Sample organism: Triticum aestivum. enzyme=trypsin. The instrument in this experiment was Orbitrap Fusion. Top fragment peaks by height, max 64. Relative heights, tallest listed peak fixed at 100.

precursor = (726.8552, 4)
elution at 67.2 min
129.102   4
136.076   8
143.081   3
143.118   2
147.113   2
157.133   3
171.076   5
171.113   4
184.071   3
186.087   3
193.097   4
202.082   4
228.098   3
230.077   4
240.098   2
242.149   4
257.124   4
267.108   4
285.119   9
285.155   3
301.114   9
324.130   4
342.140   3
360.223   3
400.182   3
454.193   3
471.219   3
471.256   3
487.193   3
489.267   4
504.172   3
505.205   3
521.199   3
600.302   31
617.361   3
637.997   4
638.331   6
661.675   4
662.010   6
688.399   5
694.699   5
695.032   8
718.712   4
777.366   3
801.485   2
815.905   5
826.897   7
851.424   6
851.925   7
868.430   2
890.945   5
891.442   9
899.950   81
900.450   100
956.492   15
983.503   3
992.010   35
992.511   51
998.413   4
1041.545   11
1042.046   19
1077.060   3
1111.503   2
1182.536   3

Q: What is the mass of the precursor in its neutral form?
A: The m/z less the proton mass (1.00728), all multiplied by 4, is 2903.392 Da.

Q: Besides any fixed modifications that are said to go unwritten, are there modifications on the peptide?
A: No modifications to list.

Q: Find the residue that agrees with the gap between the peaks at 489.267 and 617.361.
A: A difference of 128.094 is observed; it matches lysine (K), residue mass 128.095.

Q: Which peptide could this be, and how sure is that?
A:
1. GGSTGYDNAVALPAGGRGDEEELAKENVK: high

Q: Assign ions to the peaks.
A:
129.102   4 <y(1)-H2O>
136.076   8 <imm(Y)>
143.081   3 <n/a>
143.118   2 <internal AV-CO>
147.113   2 <y(1)>
157.133   3 <n/a>
171.076   5 <n/a>
171.113   4 <internal AV>
184.071   3 <b(3)-H2O>
186.087   3 <internal NA>
193.097   4 <n/a>
202.082   4 <b(3)>
228.098   3 <n/a>
230.077   4 <internal DN>
240.098   2 <n/a>
242.149   4 <internal AVA>
257.124   4 <n/a>
267.108   4 <n/a>
285.119   9 <b(4)-H2O>
285.155   3 <internal NAV>
301.114   9 <internal DNA>
324.130   4 <n/a>
342.140   3 <b(5)-H2O>
360.223   3 <y(3)>
400.182   3 <internal DNAV>
454.193   3 <n/a>
471.219   3 <n/a>
471.256   3 <y(4)-H2O>
487.193   3 <n/a>
489.267   4 <y(4)>
504.172   3 <n/a>
505.205   3 <b(6)-H2O>
521.199   3 <n/a>
600.302   31 <y(17)³⁺>
617.361   3 <y(5)>
637.997   4 <y(18)³⁺>
638.331   6 <y(18)³⁺ iso1>
661.675   4 <y(19)³⁺>
662.010   6 <y(19)³⁺ iso1>
688.399   5 <y(6)>
694.699   5 <y(20)³⁺>
695.032   8 <y(20)³⁺ iso1>
718.712   4 <n/a>
777.366   3 <n/a>
801.485   2 <y(7)>
815.905   5 <y(15)²⁺>
826.897   7 <n/a>
851.424   6 <y(16)²⁺>
851.925   7 <y(16)²⁺ iso1>
868.430   2 <n/a>
890.945   5 <y(17)-H2O²⁺>
891.442   9 <y(17)-NH3²⁺>
899.950   81 <y(17)²⁺>
900.450   100 <y(17)²⁺ iso1>
956.492   15 <y(18)²⁺>
983.503   3 <y(19)-NH3²⁺>
992.010   35 <y(19)²⁺>
992.511   51 <y(19)²⁺ iso1>
998.413   4 <n/a>
1041.545   11 <y(20)²⁺>
1042.046   19 <y(20)²⁺ iso1>
1077.060   3 <y(21)²⁺>
1111.503   2 <n/a>
1182.536   3 <n/a>

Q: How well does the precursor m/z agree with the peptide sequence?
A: m/z (calc) = 726.8547; error = +0.7 ppm.